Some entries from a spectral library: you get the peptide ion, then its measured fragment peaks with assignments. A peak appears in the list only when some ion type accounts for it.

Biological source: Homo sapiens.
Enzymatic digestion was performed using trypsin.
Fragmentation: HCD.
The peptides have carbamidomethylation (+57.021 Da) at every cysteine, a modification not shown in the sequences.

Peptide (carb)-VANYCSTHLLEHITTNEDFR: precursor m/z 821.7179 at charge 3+
BEGIN PEAKS
120.080 : 7 = F immonium
133.043 : 6 = C(cam) immonium
136.075 : 19 = Y immonium
143.081 : 40 = b1
158.092 : 6 = y1-NH3
175.119 : 24 = y1
186.087 : 12 = internal AN
214.118 : 22 = b2
223.155 : 6 = internal HL-CO
250.118 : 11 = internal NY-CO
251.149 : 8 = internal HL
278.112 : 6 = internal NY
322.187 : 100 = y2
328.161 : 14 = b3
349.150 : 7 = internal ANY
437.214 : 7 = y3
486.177 : 6 = internal CSTH
491.222 : 8 = b4
566.772 : 6 = y9++
680.298 : 8 = y5
781.346 : 19 = y6
812.902 : 14 = y13++
882.393 : 81 = y7
906.945 : 22 = y15++
978.449 : 11 = y8-NH3
986.960 : 27 = y16++
995.477 : 41 = y8
1068.490 : 19 = y17++
1125.508 : 8 = y18++
1132.537 : 28 = y9
1152.512 : 6 = y19-NH3++
1161.030 : 16 = y19++
1261.578 : 23 = y10
1374.662 : 33 = y11
1487.750 : 18 = y12
1624.807 : 6 = y13
END PEAKS
ID confidence: secure, 99%

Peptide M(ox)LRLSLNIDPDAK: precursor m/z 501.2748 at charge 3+
BEGIN PEAKS
104.053 : 12 = M immonium
129.103 : 44 = y1-H2O
130.087 : 24 = y1-NH3
147.113 : 39 = y1
200.139 : 17 = y2-H2O
201.124 : 14 = y2-NH3
213.087 : 19 = internal DP
215.620 : 6 = y4++
218.150 : 56 = y2
228.135 : 8 = internal LN
229.118 : 7 = internal ID
233.132 : 7 = a2
284.125 : 12 = internal PDA
309.176 : 6 = b5++
328.114 : 10 = internal DPD
333.177 : 8 = y3
412.219 : 7 = y4-H2O
430.230 : 100 = y4
530.316 : 7 = b4
545.256 : 31 = y5
599.332 : 16 = b5-H2O
617.345 : 39 = b5
658.342 : 12 = y6
702.429 : 9 = a6
730.430 : 29 = b6
772.382 : 18 = y7
844.473 : 36 = b7
END PEAKS
ID confidence: secure, 99%

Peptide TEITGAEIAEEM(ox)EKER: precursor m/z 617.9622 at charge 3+
BEGIN PEAKS
175.120 : 4 = y1
187.145 : 2 = internal IT-CO
203.103 : 37 = a2
213.088 : 2 = b2-H2O
215.140 : 6 = internal IT
231.098 : 67 = b2
304.162 : 2 = y2
344.183 : 9 = b3
359.157 : 3 = internal TGAE
427.220 : 3 = b4-H2O
445.231 : 4 = b4
519.237 : 2 = y8++
541.265 : 4 = y14+++
575.776 : 5 = y9++
611.957 : 8 = prec-H2O+++
640.298 : 6 = y10++
675.816 : 7 = y11++
704.327 : 39 = y12++
708.343 : 2 = y5
722.851 : 10 = y13-CH4SO++
745.845 : 2 = y13-H2O++
754.851 : 82 = y13++
779.398 : 10 = y14-CH4SO++
802.393 : 4 = y14-H2O++
802.884 : 3 = y14-NH3++
811.393 : 100 = y14++
837.379 : 2 = y6
875.920 : 5 = y15++
966.415 : 3 = y7
973.460 : 2 = y8-CH4SO
1037.459 : 9 = y8
1150.538 : 3 = y9
END PEAKS
ID confidence: secure, 99%